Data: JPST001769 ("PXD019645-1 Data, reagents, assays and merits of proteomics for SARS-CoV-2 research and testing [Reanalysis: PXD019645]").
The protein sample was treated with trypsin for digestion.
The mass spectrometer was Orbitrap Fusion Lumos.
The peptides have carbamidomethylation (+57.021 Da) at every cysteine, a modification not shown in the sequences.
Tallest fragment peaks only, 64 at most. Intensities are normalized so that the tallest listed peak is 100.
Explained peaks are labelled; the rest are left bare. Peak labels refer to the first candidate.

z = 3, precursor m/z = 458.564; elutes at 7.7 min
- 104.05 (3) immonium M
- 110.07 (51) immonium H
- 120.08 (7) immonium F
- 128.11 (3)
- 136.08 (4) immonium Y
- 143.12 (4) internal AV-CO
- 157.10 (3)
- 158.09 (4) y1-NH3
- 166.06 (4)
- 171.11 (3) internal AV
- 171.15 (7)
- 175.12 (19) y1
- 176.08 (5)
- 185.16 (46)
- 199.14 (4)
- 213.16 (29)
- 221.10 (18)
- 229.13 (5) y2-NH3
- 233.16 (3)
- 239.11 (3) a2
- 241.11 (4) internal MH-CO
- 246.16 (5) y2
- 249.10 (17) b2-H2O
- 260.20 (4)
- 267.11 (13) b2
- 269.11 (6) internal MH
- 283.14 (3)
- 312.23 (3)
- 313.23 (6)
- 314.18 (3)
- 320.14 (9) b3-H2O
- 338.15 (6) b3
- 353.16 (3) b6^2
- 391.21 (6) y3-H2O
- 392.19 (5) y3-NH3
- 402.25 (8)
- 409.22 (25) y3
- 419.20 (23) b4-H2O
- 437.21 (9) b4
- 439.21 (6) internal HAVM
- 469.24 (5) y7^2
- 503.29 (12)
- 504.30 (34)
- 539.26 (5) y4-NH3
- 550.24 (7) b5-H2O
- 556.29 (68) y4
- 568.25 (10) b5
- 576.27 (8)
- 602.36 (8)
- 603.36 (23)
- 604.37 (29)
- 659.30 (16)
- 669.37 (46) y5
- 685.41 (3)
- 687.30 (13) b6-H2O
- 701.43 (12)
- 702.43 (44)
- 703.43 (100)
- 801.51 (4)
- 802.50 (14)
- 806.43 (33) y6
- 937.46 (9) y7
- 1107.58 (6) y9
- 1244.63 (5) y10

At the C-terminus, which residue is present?
Arginine (R).

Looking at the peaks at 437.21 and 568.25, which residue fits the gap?
Spacing 131.04 -> methionine (M), residue mass 131.04.

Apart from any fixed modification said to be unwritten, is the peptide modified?
No.

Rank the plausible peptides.
EHAVMHLFYAR
P(correct): 99%

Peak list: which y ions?
y1, y2, y3, y4, y5, y6, y7, y9 and y10.

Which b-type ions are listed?
b2, b3, b4, b5 and b6.

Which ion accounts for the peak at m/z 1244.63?
Ion y10 is the peak at m/z 1244.63: the last 10 residues (HAVMHLFYAR), charge 1+.

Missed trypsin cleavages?
It has none.